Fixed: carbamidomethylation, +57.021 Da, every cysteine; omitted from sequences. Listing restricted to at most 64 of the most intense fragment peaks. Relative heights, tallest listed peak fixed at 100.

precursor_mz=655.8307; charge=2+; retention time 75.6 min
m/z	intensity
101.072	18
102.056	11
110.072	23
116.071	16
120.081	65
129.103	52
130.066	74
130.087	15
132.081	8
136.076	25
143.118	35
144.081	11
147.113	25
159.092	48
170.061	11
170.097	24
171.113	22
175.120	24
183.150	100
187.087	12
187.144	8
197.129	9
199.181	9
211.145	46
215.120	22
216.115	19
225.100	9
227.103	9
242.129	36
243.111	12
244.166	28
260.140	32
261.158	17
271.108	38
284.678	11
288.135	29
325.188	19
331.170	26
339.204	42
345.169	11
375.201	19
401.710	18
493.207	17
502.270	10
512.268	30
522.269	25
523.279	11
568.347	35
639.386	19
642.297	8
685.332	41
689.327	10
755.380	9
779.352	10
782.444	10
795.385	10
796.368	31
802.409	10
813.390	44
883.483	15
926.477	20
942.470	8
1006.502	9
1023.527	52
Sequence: WTPIQYFNNK
Reliability: 99%
Mass error: +1.0 ppm | Explained intensity: 43% | Backbone bonds with an ion: 8 of 9 | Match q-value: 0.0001 | Protein: Unconventional myosin-If (MYO1F, O00160) | Neutral mass: 1309.647 Da | Order not fixed by the main ion series: W1-T2
Labelled peaks: immonium Q (101.072) | immonium F (120.081) | y1-18 (129.103) | y1-17 (130.087) | immonium Y (136.076) | y1 (147.113) | immonium W (159.092) | a2 (260.140) | y2 (261.158) | b2 (288.135) | int PIQ (339.204) | y3 (375.201) | int PIQY (502.270) | y8^2 (512.268) | y4 (522.269) | y5 (685.332) | y6-17 (796.368) | y6 (813.390) | y7 (926.477) | y8-17 (1006.502) | y8 (1023.527)

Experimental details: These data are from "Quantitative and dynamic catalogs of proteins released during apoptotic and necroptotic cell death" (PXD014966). The sample is from Homo sapiens. The sample: time: 7 h; method: label-free. Digestion: trypsin. Fragmentation: HCD.